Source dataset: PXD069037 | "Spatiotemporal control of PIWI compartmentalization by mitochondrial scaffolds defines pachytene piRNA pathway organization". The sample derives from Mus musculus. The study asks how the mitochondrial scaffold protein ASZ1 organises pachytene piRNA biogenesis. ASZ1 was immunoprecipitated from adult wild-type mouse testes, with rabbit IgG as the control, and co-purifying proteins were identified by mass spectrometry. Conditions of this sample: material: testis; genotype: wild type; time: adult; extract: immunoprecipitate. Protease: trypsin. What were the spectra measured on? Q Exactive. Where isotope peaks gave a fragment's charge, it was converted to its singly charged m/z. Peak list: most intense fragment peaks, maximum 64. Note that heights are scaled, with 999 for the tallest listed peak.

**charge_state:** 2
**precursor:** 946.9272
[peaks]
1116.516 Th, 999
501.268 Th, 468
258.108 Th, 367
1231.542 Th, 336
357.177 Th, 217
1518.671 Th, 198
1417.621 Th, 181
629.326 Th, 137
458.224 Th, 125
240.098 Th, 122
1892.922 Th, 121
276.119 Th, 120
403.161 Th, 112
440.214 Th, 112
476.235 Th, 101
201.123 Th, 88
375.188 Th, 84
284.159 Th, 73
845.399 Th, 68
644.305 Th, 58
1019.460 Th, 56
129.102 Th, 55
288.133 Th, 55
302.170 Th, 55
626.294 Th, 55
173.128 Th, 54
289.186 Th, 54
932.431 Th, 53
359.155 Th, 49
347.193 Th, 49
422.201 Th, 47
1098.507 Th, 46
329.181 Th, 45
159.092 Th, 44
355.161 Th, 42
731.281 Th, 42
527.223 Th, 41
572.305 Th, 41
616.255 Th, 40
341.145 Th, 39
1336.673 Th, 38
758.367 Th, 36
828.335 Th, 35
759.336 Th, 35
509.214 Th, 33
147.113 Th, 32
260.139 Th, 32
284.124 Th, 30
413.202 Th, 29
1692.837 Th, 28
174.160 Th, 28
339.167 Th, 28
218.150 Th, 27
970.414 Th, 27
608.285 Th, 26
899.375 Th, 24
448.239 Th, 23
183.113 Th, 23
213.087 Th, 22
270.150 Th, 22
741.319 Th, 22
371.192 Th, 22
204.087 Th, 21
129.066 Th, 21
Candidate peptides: {"SSTVTWDPSSSEGAPDAAK": 0.99}
Mods: none
Monoisotopic mass: 1891.8436 Da
Precursor mass error: -2.0 ppm
Intensity explained: 81%
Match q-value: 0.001
Protein: Family with sequence similarity 186, member A (Fam186a, K3W4Q5)
Protein's organism: Mus musculus
Measured neutral mass: 1891.840 Da
Order taken from the database: S1-T3, P15-D16
Identified fragments:
* 129.066 = GA internal
* 129.102 = y1-H2O
* 147.113 = y1
* 159.092 = immonium W
* 201.123 = y2-NH3
* 213.087 = DP internal
* 218.150 = y2
* 258.108 = b3-H2O
* 260.139 = TW-CO internal
* 276.119 = b3
* 284.124 = APD internal
* 284.159 = TVT-H2O internal
* 288.133 = TW internal
* 289.186 = y3
* 302.170 = TVT internal
* 341.145 = GAPD internal
* 347.193 = a4
* 355.161 = EGAP internal
* 357.177 = b4-H2O
* 359.155 = PSSS internal
* 375.188 = b4
* 403.161 = TWD internal
* 448.239 = a5
* 458.224 = b5-H2O
* 476.235 = b5
* 501.268 = y5
* 572.305 = y6
* 629.326 = y7
* 644.305 = b6-H2O
* 758.367 = y8
* 759.336 = b7-H2O
* 845.399 = y9
* 932.431 = y10
* 1019.460 = y11
* 1098.507 = y12-H2O
* 1116.516 = y12
* 1231.542 = y13
* 1417.621 = y14
* 1518.671 = y15